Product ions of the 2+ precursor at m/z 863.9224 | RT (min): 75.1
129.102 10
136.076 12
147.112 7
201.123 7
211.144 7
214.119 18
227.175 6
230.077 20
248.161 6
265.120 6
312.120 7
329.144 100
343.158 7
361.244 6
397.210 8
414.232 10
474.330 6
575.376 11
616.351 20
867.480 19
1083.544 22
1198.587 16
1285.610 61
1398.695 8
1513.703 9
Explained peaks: 129.102 (y1-H2O) | 136.076 (imm(Y)) | 147.112 (y1) | 201.123 (int IS) | 214.119 (b2) | 227.175 (int LL) | 230.077 (int ND) | 248.161 (y2) | 312.120 (b3-NH3) | 329.144 (b3) | 343.158 (int NDI) | 361.244 (y3) | 474.330 (y4) | 575.376 (y5) | 867.480 (y7) | 1083.544 (y9) | 1198.587 (y10) | 1285.610 (y11) | 1398.695 (y12) | 1513.703 (y13)
Peptide call: VNDISDSEYETLLTK 99%
Elemental formula: C74H119N17O30; Monoisotopic mass: 1725.8309 Da; Precursor error: -0.4 ppm; Share of listed intensity explained: 87%; Protein: 3'-5' exonuclease DinG (dinG, A0AAX1K382); Position in protein: 646-660; Protein's organism: Streptococcus mutans; Observed mass: 1725.830 Da; Order taken from the database: V1-N2, S7-E8, Y9-E10

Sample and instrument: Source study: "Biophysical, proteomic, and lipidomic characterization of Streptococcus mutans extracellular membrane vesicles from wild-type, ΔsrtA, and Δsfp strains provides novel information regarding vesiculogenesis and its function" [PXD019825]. Sample: Streptococcus mutans serotype C. Experimental condition: material: cytoplasmic membrane; medium: Terleckyj defined medium; genotype: srtA deletion. The peptides come from proteins digested with trypsin. Run on Q Exactive HF.